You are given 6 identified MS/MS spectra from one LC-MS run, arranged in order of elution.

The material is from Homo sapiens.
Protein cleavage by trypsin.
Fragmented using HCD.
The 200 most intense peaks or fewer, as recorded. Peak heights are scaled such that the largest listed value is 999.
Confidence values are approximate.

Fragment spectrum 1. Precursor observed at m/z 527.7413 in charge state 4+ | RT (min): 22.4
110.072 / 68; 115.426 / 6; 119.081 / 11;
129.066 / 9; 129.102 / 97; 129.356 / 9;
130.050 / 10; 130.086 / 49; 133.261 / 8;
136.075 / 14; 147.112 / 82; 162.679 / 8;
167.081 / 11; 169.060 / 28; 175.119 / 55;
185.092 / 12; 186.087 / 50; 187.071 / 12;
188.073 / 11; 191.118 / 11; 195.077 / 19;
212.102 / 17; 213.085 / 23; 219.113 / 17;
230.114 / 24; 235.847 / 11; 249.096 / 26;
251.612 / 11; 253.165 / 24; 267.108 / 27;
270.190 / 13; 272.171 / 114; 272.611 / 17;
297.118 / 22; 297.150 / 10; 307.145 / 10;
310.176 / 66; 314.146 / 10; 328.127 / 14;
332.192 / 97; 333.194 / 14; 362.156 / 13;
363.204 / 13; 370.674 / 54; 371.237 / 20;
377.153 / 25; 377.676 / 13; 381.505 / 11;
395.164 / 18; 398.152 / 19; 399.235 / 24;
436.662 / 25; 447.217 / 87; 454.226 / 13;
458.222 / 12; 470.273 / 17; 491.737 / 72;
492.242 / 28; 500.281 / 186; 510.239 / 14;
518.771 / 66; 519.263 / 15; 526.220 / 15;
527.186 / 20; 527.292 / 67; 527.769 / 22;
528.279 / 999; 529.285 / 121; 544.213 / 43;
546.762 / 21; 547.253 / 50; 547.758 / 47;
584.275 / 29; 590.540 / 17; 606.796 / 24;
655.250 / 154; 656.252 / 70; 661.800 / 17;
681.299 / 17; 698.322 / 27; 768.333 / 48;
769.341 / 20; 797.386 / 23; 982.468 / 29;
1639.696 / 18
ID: MEHEQIETQGQVNHN(+0.98)GQK [98%]
Fragment ions:
m/z 110.072: Imm-H
m/z 129.102: y1-H2O
m/z 130.086: y1-NH3
m/z 147.112: y1
m/z 314.146: internal QGQ
m/z 328.127: b5^2
m/z 332.192: y3
m/z 333.194: y3 13C
m/z 377.153: internal HEQ-H2O
m/z 395.164: internal HEQ
m/z 398.152: b3
m/z 447.217: y4
m/z 491.737: y9^2
m/z 492.242: y9^2 13C
m/z 547.253: y10-NH3^2
m/z 547.758: y10-NH3^2 13C
m/z 584.275: y5
m/z 655.250: b5
m/z 656.252: b5 13C
m/z 661.800: y12-H2O^2
m/z 681.299: y6-NH3
m/z 698.322: y6
m/z 768.333: b6
m/z 769.341: b6 13C
m/z 797.386: y7
m/z 982.468: y9

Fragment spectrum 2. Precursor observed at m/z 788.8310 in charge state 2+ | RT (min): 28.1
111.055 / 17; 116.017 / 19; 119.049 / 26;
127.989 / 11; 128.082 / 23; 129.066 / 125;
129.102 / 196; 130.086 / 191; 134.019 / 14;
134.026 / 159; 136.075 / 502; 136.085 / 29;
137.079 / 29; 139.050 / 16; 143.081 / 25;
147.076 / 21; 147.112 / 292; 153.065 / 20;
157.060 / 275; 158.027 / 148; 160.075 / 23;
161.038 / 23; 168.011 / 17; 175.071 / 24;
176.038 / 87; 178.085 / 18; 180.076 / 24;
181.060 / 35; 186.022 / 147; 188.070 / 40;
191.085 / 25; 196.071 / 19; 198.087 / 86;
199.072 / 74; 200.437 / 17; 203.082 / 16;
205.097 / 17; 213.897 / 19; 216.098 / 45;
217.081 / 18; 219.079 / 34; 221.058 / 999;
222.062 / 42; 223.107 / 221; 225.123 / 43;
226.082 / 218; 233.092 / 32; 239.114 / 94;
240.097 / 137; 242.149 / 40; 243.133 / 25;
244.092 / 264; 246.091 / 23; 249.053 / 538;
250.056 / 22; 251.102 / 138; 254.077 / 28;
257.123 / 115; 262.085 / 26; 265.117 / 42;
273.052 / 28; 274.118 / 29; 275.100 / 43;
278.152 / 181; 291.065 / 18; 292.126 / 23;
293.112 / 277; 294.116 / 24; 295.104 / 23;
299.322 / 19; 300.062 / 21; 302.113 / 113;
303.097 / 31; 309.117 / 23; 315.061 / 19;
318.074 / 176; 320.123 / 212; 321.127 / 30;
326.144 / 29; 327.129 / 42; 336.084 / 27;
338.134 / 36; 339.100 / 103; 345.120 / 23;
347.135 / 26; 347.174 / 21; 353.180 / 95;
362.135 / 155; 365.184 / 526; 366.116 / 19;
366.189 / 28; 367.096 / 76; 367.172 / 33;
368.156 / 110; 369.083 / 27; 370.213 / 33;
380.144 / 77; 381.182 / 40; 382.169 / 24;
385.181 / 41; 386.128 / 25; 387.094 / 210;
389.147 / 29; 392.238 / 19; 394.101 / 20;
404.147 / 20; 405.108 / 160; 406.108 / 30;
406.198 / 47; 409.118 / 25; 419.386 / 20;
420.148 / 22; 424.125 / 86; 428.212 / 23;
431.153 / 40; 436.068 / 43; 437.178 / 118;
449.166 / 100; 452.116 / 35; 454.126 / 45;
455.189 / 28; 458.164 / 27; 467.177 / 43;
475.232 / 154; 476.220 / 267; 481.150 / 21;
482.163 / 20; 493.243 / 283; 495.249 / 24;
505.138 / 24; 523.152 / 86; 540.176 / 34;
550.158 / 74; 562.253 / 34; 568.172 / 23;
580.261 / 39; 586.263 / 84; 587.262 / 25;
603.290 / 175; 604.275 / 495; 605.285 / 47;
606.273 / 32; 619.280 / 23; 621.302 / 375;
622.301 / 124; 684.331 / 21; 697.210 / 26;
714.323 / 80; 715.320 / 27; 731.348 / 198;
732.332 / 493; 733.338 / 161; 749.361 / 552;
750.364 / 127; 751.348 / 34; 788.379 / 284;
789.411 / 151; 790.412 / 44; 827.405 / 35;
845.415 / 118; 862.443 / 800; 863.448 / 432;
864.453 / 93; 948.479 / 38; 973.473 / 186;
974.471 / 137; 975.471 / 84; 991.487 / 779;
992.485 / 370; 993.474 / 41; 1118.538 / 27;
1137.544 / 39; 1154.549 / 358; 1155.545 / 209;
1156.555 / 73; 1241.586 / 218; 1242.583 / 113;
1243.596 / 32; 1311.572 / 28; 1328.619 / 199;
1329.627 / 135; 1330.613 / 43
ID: SC(+57.02)SSYELQQQSMK via the M+1 peak [90%]
Fragment ions:
m/z 129.102: y1-H2O
m/z 130.086: y1-NH3
m/z 136.075: Imm-Y
m/z 137.079: Imm-Y 13C
m/z 147.076: internal SS-CO
m/z 147.112: y1
m/z 157.060: internal SS-H2O
m/z 175.071: internal SS
m/z 191.085: internal SM-CO
m/z 198.087: internal QS-H2O
m/z 216.098: internal QS
m/z 219.079: internal SM
m/z 223.107: internal SY-CO
m/z 225.123: internal EL-H2O
m/z 233.092: internal SY-H2O
m/z 242.149: internal LQ
m/z 243.133: internal EL
m/z 251.102: internal SY
m/z 257.123: internal QQ
m/z 265.117: internal YE-CO
m/z 275.100: internal YE-H2O
m/z 278.152: y2
m/z 293.112: internal YE
m/z 294.116: internal YE 13C
m/z 320.123: internal SSY-H2O
m/z 321.127: internal SSY-H2O 13C
m/z 338.134: internal SSY
m/z 347.174: y3-H2O
m/z 362.135: internal SYE-H2O
m/z 365.184: y3
m/z 366.189: y3 13C
m/z 380.144: internal SYE
m/z 385.181: internal QQQ
m/z 406.198: internal YEL
m/z 467.177: internal SSYE
m/z 475.232: y4-H2O
m/z 476.220: y4-NH3
m/z 493.243: y4
m/z 603.290: y5-H2O
m/z 604.275: y5-NH3
m/z 621.302: y5
m/z 622.301: y5 13C
m/z 731.348: y6-H2O
m/z 732.332: y6-NH3
m/z 733.338: y6-NH3 13C
m/z 749.361: y6
m/z 750.364: y6 13C
m/z 845.415: y7-NH3
m/z 862.443: y7
m/z 863.448: y7 13C
m/z 864.453: y7 13C2
m/z 973.473: y8-H2O
m/z 974.471: y8-H2O 13C
m/z 975.471: y8-H2O 13C2
m/z 991.487: y8
m/z 992.485: y8 13C
m/z 1154.549: y9
m/z 1155.545: y9 13C
m/z 1156.555: y9 13C2
m/z 1241.586: y10
m/z 1242.583: y10 13C
m/z 1243.596: y10 13C2
m/z 1328.619: y11
m/z 1329.627: y11 13C

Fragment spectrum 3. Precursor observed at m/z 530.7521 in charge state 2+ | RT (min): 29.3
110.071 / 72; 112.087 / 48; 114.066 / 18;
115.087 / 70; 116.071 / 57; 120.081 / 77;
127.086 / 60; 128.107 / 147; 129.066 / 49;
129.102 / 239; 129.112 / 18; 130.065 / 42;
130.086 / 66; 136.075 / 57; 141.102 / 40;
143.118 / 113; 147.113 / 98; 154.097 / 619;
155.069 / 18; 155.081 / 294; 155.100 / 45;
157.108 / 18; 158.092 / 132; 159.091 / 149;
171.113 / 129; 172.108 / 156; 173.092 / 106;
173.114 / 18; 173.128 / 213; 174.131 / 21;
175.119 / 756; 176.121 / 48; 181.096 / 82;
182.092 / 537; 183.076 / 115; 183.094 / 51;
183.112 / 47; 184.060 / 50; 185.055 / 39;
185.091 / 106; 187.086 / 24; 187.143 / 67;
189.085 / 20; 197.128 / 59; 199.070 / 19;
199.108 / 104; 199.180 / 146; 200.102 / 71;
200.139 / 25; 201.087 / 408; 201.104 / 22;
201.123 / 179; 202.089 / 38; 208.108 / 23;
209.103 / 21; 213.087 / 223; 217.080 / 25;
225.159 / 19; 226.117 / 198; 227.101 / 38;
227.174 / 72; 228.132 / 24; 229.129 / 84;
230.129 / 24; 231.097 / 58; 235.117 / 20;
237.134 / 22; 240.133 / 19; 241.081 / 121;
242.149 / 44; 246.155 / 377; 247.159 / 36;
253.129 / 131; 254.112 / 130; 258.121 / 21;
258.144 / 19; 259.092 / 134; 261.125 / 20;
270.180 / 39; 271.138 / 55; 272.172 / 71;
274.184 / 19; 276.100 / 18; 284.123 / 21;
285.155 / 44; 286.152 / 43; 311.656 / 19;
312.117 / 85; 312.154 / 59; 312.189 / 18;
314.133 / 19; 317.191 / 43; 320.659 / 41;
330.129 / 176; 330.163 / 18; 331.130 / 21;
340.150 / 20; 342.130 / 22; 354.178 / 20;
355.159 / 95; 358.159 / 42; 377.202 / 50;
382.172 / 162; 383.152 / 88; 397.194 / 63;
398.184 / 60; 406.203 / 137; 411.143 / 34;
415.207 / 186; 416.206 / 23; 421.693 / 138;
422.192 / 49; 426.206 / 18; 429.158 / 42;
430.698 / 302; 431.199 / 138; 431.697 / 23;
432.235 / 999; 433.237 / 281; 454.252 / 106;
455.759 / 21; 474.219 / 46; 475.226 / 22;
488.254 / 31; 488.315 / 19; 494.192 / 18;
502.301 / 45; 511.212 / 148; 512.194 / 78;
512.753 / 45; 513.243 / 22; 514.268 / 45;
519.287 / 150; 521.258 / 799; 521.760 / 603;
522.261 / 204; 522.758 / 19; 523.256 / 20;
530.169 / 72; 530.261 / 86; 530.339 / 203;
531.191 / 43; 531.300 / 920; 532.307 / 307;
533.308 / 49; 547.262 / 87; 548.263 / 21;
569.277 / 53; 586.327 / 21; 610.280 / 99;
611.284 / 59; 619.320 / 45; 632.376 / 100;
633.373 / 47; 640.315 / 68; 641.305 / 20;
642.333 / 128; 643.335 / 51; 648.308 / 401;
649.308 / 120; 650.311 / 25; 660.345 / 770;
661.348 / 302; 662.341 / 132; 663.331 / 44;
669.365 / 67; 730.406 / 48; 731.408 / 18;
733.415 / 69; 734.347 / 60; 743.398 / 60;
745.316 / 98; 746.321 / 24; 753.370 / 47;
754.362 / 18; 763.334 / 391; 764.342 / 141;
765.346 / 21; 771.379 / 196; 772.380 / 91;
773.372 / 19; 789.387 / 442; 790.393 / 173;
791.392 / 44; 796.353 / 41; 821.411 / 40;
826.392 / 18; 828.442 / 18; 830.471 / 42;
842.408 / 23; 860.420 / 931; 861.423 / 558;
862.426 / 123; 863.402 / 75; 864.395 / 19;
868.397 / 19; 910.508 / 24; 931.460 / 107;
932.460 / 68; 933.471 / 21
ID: QAAEEVWAR via the M+1 peak [90%]
Fragment ions:
m/z 112.087: Imm-R-NH3
m/z 129.112: Imm-R
m/z 157.108: y1-H2O
m/z 158.092: y1-NH3
m/z 159.091: Imm-W
m/z 172.108: a2
m/z 173.092: internal AE-CO
m/z 175.119: y1
m/z 176.121: y1 13C
m/z 182.092: b2-H2O
m/z 183.076: b2-NH3
m/z 183.094: b2-H2O 13C
m/z 200.102: b2
m/z 201.087: internal AE
m/z 201.104: b2 13C
m/z 202.089: internal AE 13C
m/z 229.129: y2-NH3
m/z 230.129: internal WA-CO
m/z 231.097: internal EE-CO
m/z 241.081: internal EE-H2O
m/z 246.155: y2
m/z 247.159: y2 13C
m/z 253.129: b3-H2O
m/z 254.112: b3-NH3
m/z 258.121: internal WA
m/z 259.092: internal EE
m/z 271.138: b3
m/z 286.152: internal VW
m/z 312.117: internal AEE-H2O
m/z 330.129: internal AEE
m/z 331.130: internal AEE 13C
m/z 340.150: internal EEV-H2O
m/z 358.159: internal EEV
m/z 382.172: b4-H2O
m/z 383.152: b4-NH3
m/z 415.207: y3-NH3
m/z 432.235: y3
m/z 433.237: y3 13C
m/z 511.212: b5-H2O
m/z 512.194: b5-NH3
m/z 521.258: prec-H2O^2
m/z 521.760: prec-H2O^2 13C
m/z 522.261: prec-H2O^2 13C2
m/z 522.758: prec-H2O^2 13C3
m/z 530.261: prec^2
m/z 610.280: b6-H2O
m/z 611.284: b6-H2O 13C
m/z 642.333: y5-H2O
m/z 643.335: y5-H2O 13C
m/z 660.345: y5
m/z 661.348: y5 13C
m/z 771.379: y6-H2O
m/z 772.380: y6-H2O 13C
m/z 789.387: y6
m/z 790.393: y6 13C
m/z 791.392: y6 13C2
m/z 796.353: b7-H2O
m/z 842.408: y7-H2O
m/z 860.420: y7
m/z 861.423: y7 13C
m/z 862.426: y7 13C2
m/z 931.460: y8
m/z 932.460: y8 13C
m/z 933.471: y8 13C2

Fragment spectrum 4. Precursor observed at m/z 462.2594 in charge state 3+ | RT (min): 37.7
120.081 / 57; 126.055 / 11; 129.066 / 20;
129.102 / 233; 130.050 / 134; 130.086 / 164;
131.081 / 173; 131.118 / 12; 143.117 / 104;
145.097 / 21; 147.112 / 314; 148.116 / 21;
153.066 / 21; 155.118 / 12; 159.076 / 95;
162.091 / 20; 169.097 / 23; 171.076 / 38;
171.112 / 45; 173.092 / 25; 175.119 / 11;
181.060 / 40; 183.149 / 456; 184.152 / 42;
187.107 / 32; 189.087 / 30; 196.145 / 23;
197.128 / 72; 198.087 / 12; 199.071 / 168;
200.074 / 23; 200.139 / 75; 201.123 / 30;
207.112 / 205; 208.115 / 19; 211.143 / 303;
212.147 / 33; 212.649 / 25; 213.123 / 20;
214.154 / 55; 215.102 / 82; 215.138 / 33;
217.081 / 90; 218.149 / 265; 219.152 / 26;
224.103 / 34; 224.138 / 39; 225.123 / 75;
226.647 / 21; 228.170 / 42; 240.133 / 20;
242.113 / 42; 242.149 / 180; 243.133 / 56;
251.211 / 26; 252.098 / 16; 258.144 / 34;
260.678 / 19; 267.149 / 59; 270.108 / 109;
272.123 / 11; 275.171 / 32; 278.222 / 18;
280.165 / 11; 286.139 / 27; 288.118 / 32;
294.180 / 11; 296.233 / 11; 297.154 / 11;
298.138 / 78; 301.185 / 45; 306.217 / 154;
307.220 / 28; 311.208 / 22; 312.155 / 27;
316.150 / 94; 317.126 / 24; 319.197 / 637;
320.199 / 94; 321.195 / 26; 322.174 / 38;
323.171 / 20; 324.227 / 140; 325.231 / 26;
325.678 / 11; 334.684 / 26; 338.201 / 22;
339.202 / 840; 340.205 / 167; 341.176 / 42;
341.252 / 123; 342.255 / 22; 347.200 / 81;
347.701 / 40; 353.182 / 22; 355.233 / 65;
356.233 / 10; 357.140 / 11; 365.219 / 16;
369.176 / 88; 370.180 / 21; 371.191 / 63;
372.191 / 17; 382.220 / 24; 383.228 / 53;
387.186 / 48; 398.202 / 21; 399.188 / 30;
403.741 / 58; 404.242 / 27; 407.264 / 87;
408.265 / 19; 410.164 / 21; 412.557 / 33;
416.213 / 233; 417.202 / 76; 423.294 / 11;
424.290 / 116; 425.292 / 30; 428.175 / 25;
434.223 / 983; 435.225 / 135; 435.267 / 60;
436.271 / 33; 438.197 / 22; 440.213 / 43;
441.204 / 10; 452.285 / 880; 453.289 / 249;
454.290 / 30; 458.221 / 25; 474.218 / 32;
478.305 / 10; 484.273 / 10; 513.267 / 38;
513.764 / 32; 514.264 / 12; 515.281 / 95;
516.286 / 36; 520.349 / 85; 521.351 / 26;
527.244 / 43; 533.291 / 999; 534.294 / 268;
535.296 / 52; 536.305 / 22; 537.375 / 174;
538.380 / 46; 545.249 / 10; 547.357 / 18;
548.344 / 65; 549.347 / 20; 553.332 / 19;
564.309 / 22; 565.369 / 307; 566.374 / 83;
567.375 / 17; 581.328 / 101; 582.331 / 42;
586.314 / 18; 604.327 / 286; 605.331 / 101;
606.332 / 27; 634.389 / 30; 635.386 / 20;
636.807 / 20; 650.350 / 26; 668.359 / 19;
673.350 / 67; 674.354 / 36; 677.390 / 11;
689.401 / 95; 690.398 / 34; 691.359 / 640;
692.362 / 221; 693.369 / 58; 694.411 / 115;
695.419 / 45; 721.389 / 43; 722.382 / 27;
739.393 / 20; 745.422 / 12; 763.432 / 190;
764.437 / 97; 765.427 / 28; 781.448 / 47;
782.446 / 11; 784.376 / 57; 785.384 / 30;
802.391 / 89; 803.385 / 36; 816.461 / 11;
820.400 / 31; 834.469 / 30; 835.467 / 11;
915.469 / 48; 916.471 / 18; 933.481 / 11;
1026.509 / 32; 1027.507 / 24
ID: LPIQLESAVDTAK [99%]
Fragment ions:
m/z 129.102: y1-H2O
m/z 130.086: y1-NH3
m/z 131.081: internal SA-CO
m/z 143.117: internal AV-CO
m/z 145.097: internal TA-CO
m/z 147.112: y1
m/z 148.116: y1 13C
m/z 159.076: internal SA
m/z 171.112: internal AV
m/z 173.092: internal TA
m/z 183.149: a2
m/z 184.152: a2 13C
m/z 187.107: internal VD-CO
m/z 189.087: internal ES-CO
m/z 199.071: internal ES-H2O
m/z 200.074: internal ES-H2O 13C
m/z 200.139: y2-H2O
m/z 201.123: y2-NH3
m/z 211.143: b2
m/z 212.147: b2 13C
m/z 214.154: internal IQ-CO
m/z 215.102: internal VD
m/z 215.138: internal LE-CO
m/z 217.081: internal ES
m/z 218.149: y2
m/z 219.152: y2 13C
m/z 225.123: internal LE-H2O
m/z 242.149: internal IQ
m/z 243.133: internal LE
m/z 258.144: y5-H2O^2
m/z 267.149: y5^2
m/z 270.108: internal ESA-H2O
m/z 286.139: internal AVD
m/z 288.118: internal ESA
m/z 296.233: a3
m/z 298.138: internal VDT-H2O
m/z 301.185: y3-H2O
m/z 306.217: b3-H2O
m/z 307.220: b3-H2O 13C
m/z 316.150: internal VDT
m/z 319.197: y3
m/z 320.199: y3 13C
m/z 324.227: b3
m/z 325.231: b3 13C
m/z 339.202: internal PIQ
m/z 340.205: internal PIQ 13C
m/z 353.182: internal QLE-H2O
m/z 355.233: internal IQL
m/z 356.233: internal IQL 13C
m/z 371.191: internal QLE
m/z 372.191: internal QLE 13C
m/z 387.186: internal ESAV
m/z 416.213: y4-H2O
m/z 424.290: a4
m/z 425.292: a4 13C
m/z 434.223: y4
m/z 435.225: y4 13C
m/z 452.285: b4
m/z 453.289: b4 13C
m/z 454.290: b4 13C2
m/z 458.221: internal QLES
m/z 484.273: internal IQLE
m/z 515.281: y5-H2O
m/z 516.286: y5-H2O 13C
m/z 533.291: y5
m/z 534.294: y5 13C
m/z 535.296: y5 13C2
m/z 537.375: a5
m/z 538.380: a5 13C
m/z 547.357: b5-H2O
m/z 548.344: b5-NH3
m/z 549.347: b5-NH3 13C
m/z 565.369: b5
m/z 566.374: b5 13C
m/z 567.375: b5 13C2
m/z 581.328: internal PIQLE
m/z 582.331: internal PIQLE 13C
m/z 586.314: y6-H2O
m/z 604.327: y6
m/z 605.331: y6 13C
m/z 606.332: y6 13C2
m/z 668.359: internal PIQLES
m/z 673.350: y7-H2O
m/z 674.354: y7-H2O 13C
m/z 677.390: b6-NH3
m/z 691.359: y7
m/z 692.362: y7 13C
m/z 693.369: y7 13C2
m/z 694.411: b6
m/z 695.419: b6 13C
m/z 763.432: b7-H2O
m/z 764.437: b7-H2O 13C
m/z 781.448: b7
m/z 782.446: b7 13C
m/z 802.391: y8-H2O
m/z 820.400: y8
m/z 834.469: b8-H2O
m/z 835.467: b8-H2O 13C
m/z 915.469: y9-H2O
m/z 916.471: y9-H2O 13C
m/z 933.481: y9

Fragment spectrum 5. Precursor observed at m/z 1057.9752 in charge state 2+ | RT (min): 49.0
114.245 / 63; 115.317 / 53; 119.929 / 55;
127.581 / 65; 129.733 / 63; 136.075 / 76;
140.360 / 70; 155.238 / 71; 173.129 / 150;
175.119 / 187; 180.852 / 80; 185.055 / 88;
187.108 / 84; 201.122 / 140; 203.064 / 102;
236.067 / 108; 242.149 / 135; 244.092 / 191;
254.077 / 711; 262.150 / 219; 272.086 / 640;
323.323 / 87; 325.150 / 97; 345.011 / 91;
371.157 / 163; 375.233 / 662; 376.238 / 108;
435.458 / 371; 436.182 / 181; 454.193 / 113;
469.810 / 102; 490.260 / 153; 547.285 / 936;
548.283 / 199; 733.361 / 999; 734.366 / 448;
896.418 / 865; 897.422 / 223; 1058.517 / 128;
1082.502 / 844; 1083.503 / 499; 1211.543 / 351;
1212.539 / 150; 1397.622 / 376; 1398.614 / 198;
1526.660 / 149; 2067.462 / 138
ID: DSSVSLQDAEWYWGDISR via the M+1 peak [90%]
Fragment ions:
m/z 136.075: Imm-Y
m/z 173.129: internal SL-CO
m/z 175.119: y1
m/z 185.055: b2-H2O
m/z 187.108: internal SV
m/z 201.122: internal SL
m/z 203.064: b2
m/z 242.149: internal LQ
m/z 244.092: internal QD
m/z 262.150: y2
m/z 272.086: b3-H2O
m/z 371.157: b4-H2O
m/z 375.233: y3
m/z 376.238: y3 13C
m/z 490.260: y4
m/z 547.285: y5
m/z 548.283: y5 13C
m/z 733.361: y6
m/z 734.366: y6 13C
m/z 896.418: y7
m/z 897.422: y7 13C
m/z 1082.502: y8
m/z 1083.503: y8 13C
m/z 1211.543: y9
m/z 1212.539: y9 13C
m/z 1397.622: y11
m/z 1398.614: y11 13C

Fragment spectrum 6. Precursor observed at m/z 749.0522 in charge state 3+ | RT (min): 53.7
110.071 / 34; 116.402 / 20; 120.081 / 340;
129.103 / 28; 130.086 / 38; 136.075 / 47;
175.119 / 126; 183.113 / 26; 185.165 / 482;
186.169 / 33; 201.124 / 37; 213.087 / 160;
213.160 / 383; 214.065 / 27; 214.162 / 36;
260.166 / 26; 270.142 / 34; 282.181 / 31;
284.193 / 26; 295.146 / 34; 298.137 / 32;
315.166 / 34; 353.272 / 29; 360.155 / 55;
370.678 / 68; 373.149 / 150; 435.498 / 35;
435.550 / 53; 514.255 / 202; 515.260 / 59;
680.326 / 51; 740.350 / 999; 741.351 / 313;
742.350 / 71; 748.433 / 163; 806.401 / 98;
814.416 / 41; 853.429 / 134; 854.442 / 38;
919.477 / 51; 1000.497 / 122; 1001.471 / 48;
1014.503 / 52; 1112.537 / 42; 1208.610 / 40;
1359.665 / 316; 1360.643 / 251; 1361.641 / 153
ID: VLASSLNSLPDFFLPEAMHR via the M+1 peak [90%]
Fragment ions:
m/z 110.071: Imm-H
m/z 120.081: Imm-F
m/z 175.119: y1
m/z 183.113: internal SL-H2O
m/z 185.165: a2
m/z 186.169: a2 13C
m/z 201.124: internal SL
m/z 213.087: internal PD
m/z 213.160: b2
m/z 214.162: b2 13C
m/z 284.193: b3
m/z 295.146: y2-NH3
m/z 298.137: internal PEA
m/z 315.166: internal SLN
m/z 360.155: internal PDF
m/z 370.678: y6^2
m/z 514.255: y4
m/z 515.260: y4 13C
m/z 680.326: y11^2
m/z 740.350: y6
m/z 741.351: y6 13C
m/z 742.350: y6 13C2
m/z 853.429: y7
m/z 1000.497: y8
m/z 1359.665: y11